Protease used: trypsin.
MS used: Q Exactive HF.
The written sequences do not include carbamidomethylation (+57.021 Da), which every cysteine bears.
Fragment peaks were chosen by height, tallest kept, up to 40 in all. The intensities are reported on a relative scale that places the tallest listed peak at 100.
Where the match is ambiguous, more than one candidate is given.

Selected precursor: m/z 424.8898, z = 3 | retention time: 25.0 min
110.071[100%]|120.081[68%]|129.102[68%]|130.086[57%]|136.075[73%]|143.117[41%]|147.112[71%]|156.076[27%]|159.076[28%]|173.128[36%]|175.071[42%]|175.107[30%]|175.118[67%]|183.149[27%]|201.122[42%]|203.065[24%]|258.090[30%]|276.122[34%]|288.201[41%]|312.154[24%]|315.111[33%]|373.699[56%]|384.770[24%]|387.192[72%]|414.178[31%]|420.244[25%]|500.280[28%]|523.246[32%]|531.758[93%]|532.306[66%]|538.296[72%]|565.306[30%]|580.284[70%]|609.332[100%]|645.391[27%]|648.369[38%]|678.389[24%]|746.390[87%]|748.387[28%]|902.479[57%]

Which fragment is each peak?
175.118 [y1]; 288.201 [y2]; 538.296 [y4]; 609.332 [y5]; 746.390 [y6]; 373.699 [y6^2+]; 902.479 [y8]; 531.758 [y9^2+]; 580.284 [y10^2+]; 387.192 [y10^3+]; 523.246 [y9-17^2+]; 183.149 [a2]; 159.076 [internal AS]; 258.090 [internal PC]; 315.111 [internal PCG]; 414.178 [internal PCGV]; 110.071 [imm. H]; 136.075 [imm. Y]

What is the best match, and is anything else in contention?
1. LPCGVHASYIR - high